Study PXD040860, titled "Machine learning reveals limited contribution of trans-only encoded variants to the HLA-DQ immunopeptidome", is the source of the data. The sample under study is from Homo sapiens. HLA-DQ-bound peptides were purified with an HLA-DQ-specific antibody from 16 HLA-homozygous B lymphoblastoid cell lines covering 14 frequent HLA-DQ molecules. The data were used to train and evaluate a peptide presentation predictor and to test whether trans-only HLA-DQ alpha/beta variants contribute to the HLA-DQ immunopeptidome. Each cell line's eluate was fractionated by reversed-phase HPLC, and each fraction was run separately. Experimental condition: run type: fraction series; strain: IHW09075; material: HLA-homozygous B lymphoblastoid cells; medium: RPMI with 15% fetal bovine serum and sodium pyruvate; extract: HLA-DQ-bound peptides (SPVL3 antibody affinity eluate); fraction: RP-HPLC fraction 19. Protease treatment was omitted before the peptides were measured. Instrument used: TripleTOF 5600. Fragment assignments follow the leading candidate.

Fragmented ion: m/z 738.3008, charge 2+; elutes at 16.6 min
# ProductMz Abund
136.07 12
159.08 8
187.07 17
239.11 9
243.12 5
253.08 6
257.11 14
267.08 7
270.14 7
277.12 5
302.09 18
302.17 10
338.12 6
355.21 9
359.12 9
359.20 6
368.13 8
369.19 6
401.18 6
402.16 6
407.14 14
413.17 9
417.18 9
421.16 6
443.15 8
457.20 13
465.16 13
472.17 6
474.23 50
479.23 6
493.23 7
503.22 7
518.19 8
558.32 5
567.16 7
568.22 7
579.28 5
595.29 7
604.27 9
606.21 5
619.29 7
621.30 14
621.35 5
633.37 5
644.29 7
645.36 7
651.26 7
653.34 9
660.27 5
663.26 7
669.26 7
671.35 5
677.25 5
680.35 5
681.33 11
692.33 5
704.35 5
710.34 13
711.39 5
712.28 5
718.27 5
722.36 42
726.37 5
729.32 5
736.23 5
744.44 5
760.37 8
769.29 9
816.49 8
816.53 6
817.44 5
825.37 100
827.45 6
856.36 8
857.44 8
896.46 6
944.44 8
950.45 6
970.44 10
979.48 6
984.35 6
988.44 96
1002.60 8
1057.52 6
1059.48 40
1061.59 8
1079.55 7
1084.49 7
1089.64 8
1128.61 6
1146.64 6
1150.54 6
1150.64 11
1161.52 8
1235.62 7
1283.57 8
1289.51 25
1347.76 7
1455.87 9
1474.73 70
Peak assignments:
159.08  a2
187.07  b2
267.08  int. YC
302.09  b3
338.12  int. AYC
368.13  int. YCT
457.20  y4-NH3
465.16  int. DDAY
474.23  y4
604.27  y5-NH3
621.30  y5
651.26  b6
663.26  b12-NH3^2
704.35  y6-H2O
722.36  y6
729.32  precursor-H2O^2
736.23  b7-H2O
825.37  y7
970.44  y8-H2O
984.35  b9-H2O
988.44  y8
1059.48  y9
1289.51  y11
Call: GEDDAYCTFPSRD
Conf.: very strong
PTMs: none; Formula: C61H86N16O25S; Theoretical neutral mass: 1474.5671 Da; Explained intensity: 45%; Bond coverage: 8 of 12; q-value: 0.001; Species: Homo sapiens; Order not fixed by the main ion series: G1-E2, P10-D13